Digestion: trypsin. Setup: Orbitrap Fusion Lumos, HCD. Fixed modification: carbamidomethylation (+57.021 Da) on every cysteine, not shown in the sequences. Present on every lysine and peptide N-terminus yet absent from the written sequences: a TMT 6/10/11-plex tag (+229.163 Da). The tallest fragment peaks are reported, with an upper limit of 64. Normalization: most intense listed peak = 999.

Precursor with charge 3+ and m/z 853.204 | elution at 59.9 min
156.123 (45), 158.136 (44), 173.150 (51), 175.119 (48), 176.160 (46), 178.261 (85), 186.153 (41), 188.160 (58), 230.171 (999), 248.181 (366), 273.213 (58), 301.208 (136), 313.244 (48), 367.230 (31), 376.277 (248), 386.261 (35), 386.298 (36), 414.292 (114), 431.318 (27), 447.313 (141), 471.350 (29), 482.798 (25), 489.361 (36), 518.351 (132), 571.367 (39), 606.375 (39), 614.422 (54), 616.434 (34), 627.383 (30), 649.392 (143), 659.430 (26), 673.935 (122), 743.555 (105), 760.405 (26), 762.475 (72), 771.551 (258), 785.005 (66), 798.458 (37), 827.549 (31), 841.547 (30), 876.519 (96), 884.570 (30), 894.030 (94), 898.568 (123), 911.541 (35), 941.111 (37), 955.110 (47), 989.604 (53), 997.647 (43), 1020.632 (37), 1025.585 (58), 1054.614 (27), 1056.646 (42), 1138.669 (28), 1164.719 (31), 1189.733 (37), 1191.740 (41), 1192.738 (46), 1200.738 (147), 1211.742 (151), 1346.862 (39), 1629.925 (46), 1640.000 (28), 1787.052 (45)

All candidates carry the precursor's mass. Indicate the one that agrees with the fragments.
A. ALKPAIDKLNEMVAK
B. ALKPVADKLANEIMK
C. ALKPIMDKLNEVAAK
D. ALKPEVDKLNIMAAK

ALKPEVDKLNIMAAK, listed as D.

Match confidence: secure, 99%
Identified fragments:
  230.171 cleaved tag
  771.551 b3+
  376.277 y1+
  1211.742 b7+
  649.392 y4+
  447.313 y2+
  301.208 b1+
  518.351 y3+
  898.568 b10++
  673.935 y8++
  414.292 b2+
  743.555 a3+
  876.519 y6+
  894.030 y12++
  762.475 y5+
  785.005 b8++
  273.213 a1+
  989.604 y7+
  955.110 b11++
  1787.052 y12+
  997.647 b5+
  606.375 b7++
  1346.862 y8+
  798.458 internal-PEVDK
  1020.632 b12++
  386.298 a2+
  911.541 internal-PEVDKL
  841.547 b9++
  471.350 internal-LK